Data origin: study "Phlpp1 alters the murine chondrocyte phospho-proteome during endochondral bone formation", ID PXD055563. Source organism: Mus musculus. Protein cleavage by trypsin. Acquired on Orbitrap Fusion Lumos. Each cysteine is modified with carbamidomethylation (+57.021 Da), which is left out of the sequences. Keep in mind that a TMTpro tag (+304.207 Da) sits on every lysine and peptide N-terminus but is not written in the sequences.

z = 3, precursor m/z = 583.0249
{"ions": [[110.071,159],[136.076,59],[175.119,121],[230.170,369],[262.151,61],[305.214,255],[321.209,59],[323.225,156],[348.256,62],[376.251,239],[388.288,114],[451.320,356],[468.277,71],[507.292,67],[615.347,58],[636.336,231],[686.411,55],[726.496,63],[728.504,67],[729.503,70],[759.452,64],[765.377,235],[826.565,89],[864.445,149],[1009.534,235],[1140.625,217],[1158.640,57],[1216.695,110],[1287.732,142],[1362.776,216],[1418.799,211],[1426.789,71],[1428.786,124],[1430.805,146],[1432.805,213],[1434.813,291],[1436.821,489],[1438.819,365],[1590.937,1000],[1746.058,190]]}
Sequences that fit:
1) AMEEVKK (0.99)
Theoretical neutral mass: 1746.0531 Da; Error: -0.1 ppm; Cleavages seen: 6 of 6; Taxon: Mus musculus; Observed mass: 1746.053 Da; Cleavage: one end was not made by the enzyme; Stretches of unproven order: none
Annotation: 451.320 [y1+]; 305.214 [intact tag]; 376.251 [b1+]; 765.377 [b4+]; 636.336 [b3+]; 864.445 [b5+]; 507.292 [b2+]; 348.256 [a1+]; 686.411 [y6++]